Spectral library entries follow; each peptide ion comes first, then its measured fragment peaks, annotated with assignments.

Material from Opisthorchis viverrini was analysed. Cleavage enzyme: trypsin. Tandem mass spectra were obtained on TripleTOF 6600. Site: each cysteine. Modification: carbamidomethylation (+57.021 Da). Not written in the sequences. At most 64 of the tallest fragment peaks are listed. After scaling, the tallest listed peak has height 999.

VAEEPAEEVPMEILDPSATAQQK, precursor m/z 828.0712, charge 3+
120.081 Th, 90
129.109 Th, 90
130.083 Th, 90 y1-NH3
133.056 Th, 90
159.090 Th, 102
171.111 Th, 90 b2
197.155 Th, 90
201.092 Th, 90
211.154 Th, 91
229.105 Th, 90
259.090 Th, 135
275.176 Th, 90 y2
300.158 Th, 135 b3
301.138 Th, 102
358.142 Th, 314 PME internal
385.216 Th, 90 y3-H2O
386.193 Th, 90 y3-NH3
403.225 Th, 90 y3
411.212 Th, 102
415.710 Th, 314 y8^2
415.737 Th, 224
427.171 Th, 90
429.196 Th, 262 b4
439.255 Th, 90 ILDP internal
471.233 Th, 135
474.269 Th, 180 y4
526.255 Th, 179 b5
575.319 Th, 217 y5
584.289 Th, 102
599.292 Th, 90
611.273 Th, 90
625.333 Th, 91
633.299 Th, 90
635.891 Th, 90
645.376 Th, 147
664.345 Th, 91
685.328 Th, 90
695.326 Th, 91
699.333 Th, 274 PMEILD internal
726.315 Th, 179 b7
746.377 Th, 102
825.372 Th, 135
830.420 Th, 449 y8
830.455 Th, 999
855.368 Th, 179 b8
930.524 Th, 135
945.444 Th, 395 y9
945.507 Th, 102
954.414 Th, 126
954.452 Th, 685 b9
996.479 Th, 102
996.546 Th, 102
1017.551 Th, 359
1058.558 Th, 269 y10
1111.501 Th, 181
1111.601 Th, 103
1224.592 Th, 127
1311.531 Th, 270
1311.603 Th, 224 b12
1312.568 Th, 172
1321.631 Th, 269
1321.653 Th, 628
1424.653 Th, 147 b13
1528.755 Th, 127 y14
How sure: 99%